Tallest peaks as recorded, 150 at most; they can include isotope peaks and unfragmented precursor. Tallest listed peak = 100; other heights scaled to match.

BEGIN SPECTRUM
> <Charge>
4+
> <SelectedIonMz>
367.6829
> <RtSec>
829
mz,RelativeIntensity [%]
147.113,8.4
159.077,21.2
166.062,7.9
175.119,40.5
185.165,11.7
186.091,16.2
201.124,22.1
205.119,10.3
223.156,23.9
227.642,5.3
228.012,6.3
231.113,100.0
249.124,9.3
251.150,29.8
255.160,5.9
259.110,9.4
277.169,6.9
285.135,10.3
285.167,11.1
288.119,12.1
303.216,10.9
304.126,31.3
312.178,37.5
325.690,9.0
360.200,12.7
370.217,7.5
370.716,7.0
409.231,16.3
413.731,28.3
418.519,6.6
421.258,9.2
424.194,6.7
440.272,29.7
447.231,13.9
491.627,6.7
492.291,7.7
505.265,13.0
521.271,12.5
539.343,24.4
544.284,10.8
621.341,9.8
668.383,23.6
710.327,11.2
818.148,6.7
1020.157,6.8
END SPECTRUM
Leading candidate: HLLGAEHGDEPHR
Chance of being right: 0.99
Close rivals: none close
PTMs: none; Theoretical neutral mass: 1466.7015 Da; Precursor mass error: +0.7 ppm; Share of listed intensity explained: 28%; Backbone bonds with an ion: 8 of 12; Protein's organism: Bos taurus; Precursor neutral mass: 1466.702 Da; Residues whose order the peaks leave open: H1-L2, L3-G4, G8-E10
Ion assignments:
ion	m/z
y1	175.12
y3^2+	205.12
a2	223.16
b2	251.15
y2	312.18
y3	409.23
b4	421.26
y7^2+	424.19
b5	492.29
b6	621.34
y6	710.33

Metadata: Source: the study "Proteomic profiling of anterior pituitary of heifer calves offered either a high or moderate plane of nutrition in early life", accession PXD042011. The sample derives from Bos taurus. The sample: material: anterior pituitary; time: 21 weeks of age. Digestion of the proteins employed trypsin. Note that the data were acquired on Q Exactive HF with HCD fragmentation.